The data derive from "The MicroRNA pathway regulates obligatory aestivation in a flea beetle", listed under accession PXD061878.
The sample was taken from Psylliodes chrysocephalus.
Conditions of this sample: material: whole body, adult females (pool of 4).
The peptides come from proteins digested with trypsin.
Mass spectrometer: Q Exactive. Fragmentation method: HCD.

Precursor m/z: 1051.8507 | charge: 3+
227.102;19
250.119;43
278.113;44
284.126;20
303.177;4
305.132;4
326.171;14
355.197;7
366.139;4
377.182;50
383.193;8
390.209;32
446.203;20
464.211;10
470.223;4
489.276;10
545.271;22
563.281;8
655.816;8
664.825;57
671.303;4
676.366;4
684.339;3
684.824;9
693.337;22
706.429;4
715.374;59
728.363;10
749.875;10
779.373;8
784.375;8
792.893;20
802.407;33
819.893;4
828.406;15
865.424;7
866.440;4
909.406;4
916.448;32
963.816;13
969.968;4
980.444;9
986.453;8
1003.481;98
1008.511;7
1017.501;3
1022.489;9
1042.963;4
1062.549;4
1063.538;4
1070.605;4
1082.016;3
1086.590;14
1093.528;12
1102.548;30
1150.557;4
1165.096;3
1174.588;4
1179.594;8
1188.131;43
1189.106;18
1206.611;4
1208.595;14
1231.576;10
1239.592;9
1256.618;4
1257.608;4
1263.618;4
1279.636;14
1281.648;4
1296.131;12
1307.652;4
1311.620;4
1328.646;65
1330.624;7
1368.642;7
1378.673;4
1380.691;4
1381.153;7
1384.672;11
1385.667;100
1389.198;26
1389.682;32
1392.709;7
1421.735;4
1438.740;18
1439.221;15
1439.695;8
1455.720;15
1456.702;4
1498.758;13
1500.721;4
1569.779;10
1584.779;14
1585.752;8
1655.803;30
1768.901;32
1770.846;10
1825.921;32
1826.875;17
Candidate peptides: {"NYVSVIDSLHQQAEALGPEVSNSPEVSQR": "confident, 99%"}
Cleavages seen: 22 of 28
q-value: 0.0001
Protein match: Spectrin beta chain (PSYICH_LOCUS1264, A0A9P0CIG6)
Protein positions: 791-819
Observed mass: 3152.530 Da
Residues the ladder does not order: N1-Y2, D7-L9, H10-Q11, P24-E25, Q28-R29
Peak identities: int. PE = 227.102 | a2 = 250.119 | b2 = 278.113 | int. GPE = 284.126 | y2 = 303.177 | int. PEV = 326.171 | b3 = 377.182 | int. GPEV = 383.193 | y3 = 390.209 | b4-H2O = 446.203 | b4 = 464.211 | y4 = 489.276 | b5-H2O = 545.271 | b5 = 563.281 | y12-H2O++ = 655.816 | y12++ = 664.825 | b6 = 676.366 | b12-NH3++ = 684.339 | y13-NH3++ = 684.824 | y13++ = 693.337 | y6 = 715.374 | b13++ = 728.363 | y14++ = 749.875 | b14-NH3++ = 784.375 | b14++ = 792.893 | y7 = 802.407 | b15-NH3++ = 819.893 | b15++ = 828.406 | y8 = 916.448 | y9-NH3 = 986.453 | y9 = 1003.481 | b19-H2O++ = 1017.501 | y20++ = 1082.016 | y10 = 1102.548 | y11 = 1231.576 | y23++ = 1239.592 | b11 = 1256.618 | y24++ = 1296.131 | y12-NH3 = 1311.620 | y12 = 1328.646 | y13-NH3 = 1368.642 | y26-NH3++ = 1380.691 | b12 = 1384.672 | y13 = 1385.667 | y26++ = 1389.198 | y27++ = 1438.740 | b13 = 1455.720 | y14 = 1498.758 | y15 = 1569.779 | b14 = 1584.779 | b15 = 1655.803 | b16 = 1768.901 | b17 = 1825.921